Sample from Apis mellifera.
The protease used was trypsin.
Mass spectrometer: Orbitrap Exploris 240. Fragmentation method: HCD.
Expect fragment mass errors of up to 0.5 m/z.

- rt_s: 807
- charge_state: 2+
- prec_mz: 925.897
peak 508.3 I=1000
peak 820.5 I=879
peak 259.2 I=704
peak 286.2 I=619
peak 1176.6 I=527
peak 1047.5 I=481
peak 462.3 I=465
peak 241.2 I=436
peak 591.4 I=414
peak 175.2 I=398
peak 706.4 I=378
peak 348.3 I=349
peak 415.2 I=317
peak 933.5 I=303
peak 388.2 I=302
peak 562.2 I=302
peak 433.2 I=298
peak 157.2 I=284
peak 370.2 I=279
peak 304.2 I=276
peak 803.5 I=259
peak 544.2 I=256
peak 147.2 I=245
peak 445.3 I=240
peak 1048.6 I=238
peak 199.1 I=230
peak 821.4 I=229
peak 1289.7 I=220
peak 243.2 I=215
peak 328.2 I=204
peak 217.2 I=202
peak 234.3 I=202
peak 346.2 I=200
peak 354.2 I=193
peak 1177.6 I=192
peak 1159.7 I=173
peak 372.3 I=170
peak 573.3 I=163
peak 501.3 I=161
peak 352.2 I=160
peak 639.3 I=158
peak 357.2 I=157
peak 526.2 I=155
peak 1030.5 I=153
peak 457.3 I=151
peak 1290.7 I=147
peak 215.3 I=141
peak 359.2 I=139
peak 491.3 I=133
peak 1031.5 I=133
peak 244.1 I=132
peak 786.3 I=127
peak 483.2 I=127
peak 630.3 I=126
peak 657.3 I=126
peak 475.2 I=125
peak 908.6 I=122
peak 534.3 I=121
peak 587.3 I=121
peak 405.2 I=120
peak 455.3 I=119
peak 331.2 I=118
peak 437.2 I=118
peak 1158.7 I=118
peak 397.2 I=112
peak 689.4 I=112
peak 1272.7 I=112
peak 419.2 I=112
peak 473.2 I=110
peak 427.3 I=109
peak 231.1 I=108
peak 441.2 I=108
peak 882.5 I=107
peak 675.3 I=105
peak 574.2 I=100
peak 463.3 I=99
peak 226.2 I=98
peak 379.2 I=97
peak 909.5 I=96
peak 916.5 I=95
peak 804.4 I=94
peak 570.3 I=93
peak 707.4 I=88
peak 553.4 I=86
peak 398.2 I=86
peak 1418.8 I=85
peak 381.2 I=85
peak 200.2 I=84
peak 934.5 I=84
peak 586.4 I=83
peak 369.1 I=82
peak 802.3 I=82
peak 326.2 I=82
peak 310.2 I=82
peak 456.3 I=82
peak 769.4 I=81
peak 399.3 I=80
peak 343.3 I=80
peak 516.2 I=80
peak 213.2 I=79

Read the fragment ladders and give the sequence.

The neutral mass calculated from the precursor m/z 925.897 and charge 2+ is 1849.779 Da.

y ions, from the C-terminus, starting at water plus a proton (19.018):
y2 234.3: +215.3 = a gap that fits K/Q + S, or N + T (order open)
y3 348.3: +114.0 = N
y4 462.3: +114.0 = N
y5 591.4: +129.1 = E
y6 706.4: +115.0 = D
y7 820.5: +114.1 = N
y8 933.5: +113.0 = L/I
y9 1047.5: +114.0 = N
y10 1176.6: +129.1 = E
y11 1289.7: +113.1 = L/I
y12 1418.8: +129.1 = E
MH+ - last y ion: 432.0 = a gap of unknown composition

Reading from the N-terminal end, the b series starts at a proton (1.007):
b2 175.2: +174.2 = a gap that fits A + C, or S + S (order open)
b3 304.2: +129.0 = E
b4 433.2: +129.0 = E
b5 562.2: +129.0 = E
b6 675.3: +113.1 = L/I
b7 804.4: +129.1 = E

Result: [gap 174.2]EEELENLNDENN[gap 215.3], incomplete where a mass is shown. Read L as L or I.

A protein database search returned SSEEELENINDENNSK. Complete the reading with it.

- SS: calculated 174.064, observed 174.2
- SK: calculated 215.127, observed 215.3
Peptide mass: 1849.781 Da (calculated).

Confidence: very strong, 99%
Peak annotations: 147.2 [y1 or a2] | 157.2 [b2-H2O] | 175.2 [b2] | 217.2 [y2-NH3] | 234.3 [y2] | 286.2 [b3-H2O] | 304.2 [b3] | 331.2 [y3-NH3] | 348.3 [y3] | 405.2 [a4] | 415.2 [b4-H2O] | 433.2 [b4] | 445.3 [y4-NH3] | 462.3 [y4] | 463.3 [y4 M+1] | 534.3 [a5] | 544.2 [b5-H2O] | 562.2 [b5] | 591.4 [y5] | 657.3 [b6-H2O] | 675.3 [b6] | 689.4 [y6-NH3] | 706.4 [y6] | 707.4 [y6 M+1] | 786.3 [b7-H2O] | 804.4 [b7] | 820.5 [y7] | 821.4 [y7 M+1] | 882.5 [y15^2] | 916.5 [y8-NH3] | 933.5 [y8] | 934.5 [y8 M+1] | 1030.5 [y9-NH3] | 1047.5 [y9] | 1048.6 [y9 M+1] | 1176.6 [y10] | 1177.6 [y10 M+1] | 1272.7 [y11-NH3] | 1289.7 [y11] | 1290.7 [y11 M+1] | 1418.8 [y12]